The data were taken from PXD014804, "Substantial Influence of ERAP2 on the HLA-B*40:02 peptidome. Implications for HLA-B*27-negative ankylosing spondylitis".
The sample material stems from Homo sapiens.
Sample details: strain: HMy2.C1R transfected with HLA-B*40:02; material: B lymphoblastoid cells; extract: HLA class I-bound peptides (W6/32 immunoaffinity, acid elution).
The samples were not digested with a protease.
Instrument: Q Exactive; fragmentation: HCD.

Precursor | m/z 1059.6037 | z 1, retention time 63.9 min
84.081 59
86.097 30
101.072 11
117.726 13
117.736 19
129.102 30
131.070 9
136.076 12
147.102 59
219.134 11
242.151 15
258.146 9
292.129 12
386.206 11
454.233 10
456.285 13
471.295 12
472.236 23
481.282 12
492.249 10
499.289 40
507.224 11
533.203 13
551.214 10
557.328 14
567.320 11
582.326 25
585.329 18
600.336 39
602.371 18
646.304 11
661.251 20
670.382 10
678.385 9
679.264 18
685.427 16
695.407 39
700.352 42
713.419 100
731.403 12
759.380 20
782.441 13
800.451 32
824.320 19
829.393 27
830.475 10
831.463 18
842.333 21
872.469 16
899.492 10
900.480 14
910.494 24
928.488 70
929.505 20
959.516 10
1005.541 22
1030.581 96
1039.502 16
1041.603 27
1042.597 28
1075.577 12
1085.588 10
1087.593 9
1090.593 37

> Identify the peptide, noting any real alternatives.
KEQITISQL
Match probability: 0.99

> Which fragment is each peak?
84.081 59 imm K-NH3
86.097 30 imm L/I
101.072 11 imm Q
117.726 13 none
117.736 19 none
129.102 30 none
131.070 9 none
136.076 12 none
147.102 59 none
219.134 11 none
242.151 15 y2-H2O+
258.146 9 b2+
292.129 12 none
386.206 11 b3+
454.233 10 none
456.285 13 QITI internal
471.295 12 a4+
472.236 23 none
481.282 12 b4-H2O+
492.249 10 none
499.289 40 b4+
507.224 11 none
533.203 13 none
551.214 10 none
557.328 14 none
567.320 11 none
582.326 25 b5-H2O+
585.329 18 none
600.336 39 b5+
602.371 18 none
646.304 11 none
661.251 20 none
670.382 10 none
678.385 9 none
679.264 18 none
685.427 16 a6+
695.407 39 b6-H2O+
700.352 42 none
713.419 100 b6+
731.403 12 none
759.380 20 none
782.441 13 b7-H2O+
800.451 32 b7+
824.320 19 none
829.393 27 none
830.475 10 none
831.463 18 none
842.333 21 none
872.469 16 none
899.492 10 none
900.480 14 none
910.494 24 b8-H2O+
928.488 70 none
929.505 20 none
959.516 10 none
1005.541 22 none
1030.581 96 none
1039.502 16 none
1041.603 27 precursor-H2O+
1042.597 28 none
1075.577 12 none
1085.588 10 none
1087.593 9 none
1090.593 37 none

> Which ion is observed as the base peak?
m/z 713.419 = b6+; the first 6 residues (KEQITI), charge 1+.